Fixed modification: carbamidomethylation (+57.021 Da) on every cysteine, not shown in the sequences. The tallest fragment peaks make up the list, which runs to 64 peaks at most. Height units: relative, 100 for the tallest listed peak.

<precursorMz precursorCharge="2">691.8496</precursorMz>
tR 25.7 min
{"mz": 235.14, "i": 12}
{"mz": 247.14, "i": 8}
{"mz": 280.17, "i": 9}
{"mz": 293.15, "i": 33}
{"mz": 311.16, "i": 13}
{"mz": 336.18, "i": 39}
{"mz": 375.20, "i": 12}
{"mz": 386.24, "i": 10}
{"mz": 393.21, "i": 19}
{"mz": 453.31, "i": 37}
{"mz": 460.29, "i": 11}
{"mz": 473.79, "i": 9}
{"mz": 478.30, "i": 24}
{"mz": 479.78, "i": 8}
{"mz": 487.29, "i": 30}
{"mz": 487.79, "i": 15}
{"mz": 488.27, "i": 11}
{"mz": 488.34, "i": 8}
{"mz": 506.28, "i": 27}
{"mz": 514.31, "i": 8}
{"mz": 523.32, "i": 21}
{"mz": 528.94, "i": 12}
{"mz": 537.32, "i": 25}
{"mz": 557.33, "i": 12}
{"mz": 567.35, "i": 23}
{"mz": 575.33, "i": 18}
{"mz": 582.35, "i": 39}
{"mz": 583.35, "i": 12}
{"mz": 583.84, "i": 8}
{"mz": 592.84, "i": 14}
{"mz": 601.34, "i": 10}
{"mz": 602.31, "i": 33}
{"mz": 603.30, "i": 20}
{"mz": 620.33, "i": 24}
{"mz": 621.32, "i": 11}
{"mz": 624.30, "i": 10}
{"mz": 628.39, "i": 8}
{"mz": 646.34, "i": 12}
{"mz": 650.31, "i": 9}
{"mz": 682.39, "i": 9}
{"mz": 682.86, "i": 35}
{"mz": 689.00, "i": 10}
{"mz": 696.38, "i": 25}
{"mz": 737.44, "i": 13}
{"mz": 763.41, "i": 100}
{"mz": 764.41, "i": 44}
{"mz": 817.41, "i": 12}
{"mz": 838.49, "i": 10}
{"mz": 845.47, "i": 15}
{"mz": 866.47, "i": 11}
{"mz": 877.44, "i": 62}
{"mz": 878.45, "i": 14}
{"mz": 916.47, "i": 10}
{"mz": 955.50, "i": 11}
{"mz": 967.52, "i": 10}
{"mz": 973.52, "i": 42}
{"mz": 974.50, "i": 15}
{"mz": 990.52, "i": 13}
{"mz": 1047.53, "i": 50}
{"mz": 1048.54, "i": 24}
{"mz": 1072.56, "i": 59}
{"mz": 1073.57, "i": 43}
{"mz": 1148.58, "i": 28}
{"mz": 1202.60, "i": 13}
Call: SFTGLNPKQVEY (very high)
Elemental formula: C63H95N15O20
Matched intensity: 60%
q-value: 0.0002
Protein: Aspartate aminotransferase, cytoplasmic (GOT1, P17174)
Protein's organism: Homo sapiens
Observed mass: 1381.685 Da
Order not fixed by the main ion series: S1-F2, P7-K8, E11-Y12
Peaks accounted for:
{"mz": 235.14, "i": 12} [b2+]
{"mz": 247.14, "i": 8} [?]
{"mz": 280.17, "i": 9} [?]
{"mz": 293.15, "i": 33} [y2-H2O+]
{"mz": 311.16, "i": 13} [y2+]
{"mz": 336.18, "i": 39} [b3+]
{"mz": 375.20, "i": 12} [b4-H2O+]
{"mz": 386.24, "i": 10} [?]
{"mz": 393.21, "i": 19} [b4+]
{"mz": 453.31, "i": 37} [?]
{"mz": 460.29, "i": 11} [?]
{"mz": 473.79, "i": 9} [?]
{"mz": 478.30, "i": 24} [a5+]
{"mz": 479.78, "i": 8} [?]
{"mz": 487.29, "i": 30} [?]
{"mz": 487.79, "i": 15} [?]
{"mz": 488.27, "i": 11} [?]
{"mz": 488.34, "i": 8} [?]
{"mz": 506.28, "i": 27} [b5+]
{"mz": 514.31, "i": 8} [?]
{"mz": 523.32, "i": 21} [?]
{"mz": 528.94, "i": 12} [?]
{"mz": 537.32, "i": 25} [?]
{"mz": 557.33, "i": 12} [?]
{"mz": 567.35, "i": 23} [?]
{"mz": 575.33, "i": 18} [?]
{"mz": 582.35, "i": 39} [?]
{"mz": 583.35, "i": 12} [?]
{"mz": 583.84, "i": 8} [?]
{"mz": 592.84, "i": 14} [?]
{"mz": 601.34, "i": 10} [?]
{"mz": 602.31, "i": 33} [b6-H2O+]
{"mz": 603.30, "i": 20} [?]
{"mz": 620.33, "i": 24} [b6+]
{"mz": 621.32, "i": 11} [b6+ M+1]
{"mz": 624.30, "i": 10} [?]
{"mz": 628.39, "i": 8} [?]
{"mz": 646.34, "i": 12} [?]
{"mz": 650.31, "i": 9} [?]
{"mz": 682.39, "i": 9} [?]
{"mz": 682.86, "i": 35} [p-H2O++]
{"mz": 689.00, "i": 10} [?]
{"mz": 696.38, "i": 25} [?]
{"mz": 737.44, "i": 13} [?]
{"mz": 763.41, "i": 100} [y6+]
{"mz": 764.41, "i": 44} [y6+ M+1]
{"mz": 817.41, "i": 12} [?]
{"mz": 838.49, "i": 10} [?]
{"mz": 845.47, "i": 15} [b8+]
{"mz": 866.47, "i": 11} [?]
{"mz": 877.44, "i": 62} [y7+]
{"mz": 878.45, "i": 14} [y7+ M+1]
{"mz": 916.47, "i": 10} [?]
{"mz": 955.50, "i": 11} [b9-H2O+]
{"mz": 967.52, "i": 10} [?]
{"mz": 973.52, "i": 42} [b9+]
{"mz": 974.50, "i": 15} [b9+ M+1]
{"mz": 990.52, "i": 13} [y8+]
{"mz": 1047.53, "i": 50} [y9+]
{"mz": 1048.54, "i": 24} [y9+ M+1]
{"mz": 1072.56, "i": 59} [b10+]
{"mz": 1073.57, "i": 43} [b10+ M+1]
{"mz": 1148.58, "i": 28} [y10+]
{"mz": 1202.60, "i": 13} [?]

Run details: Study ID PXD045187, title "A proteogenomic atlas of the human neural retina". Source species: Homo sapiens. Sample conditions: material: neural retina; clinical group: healthy (no visual impairment). Digest: chymotrypsin. Tandem mass spectra were obtained on timsTOF Pro 2. Fragment m/z values are accurate only to about 0.5.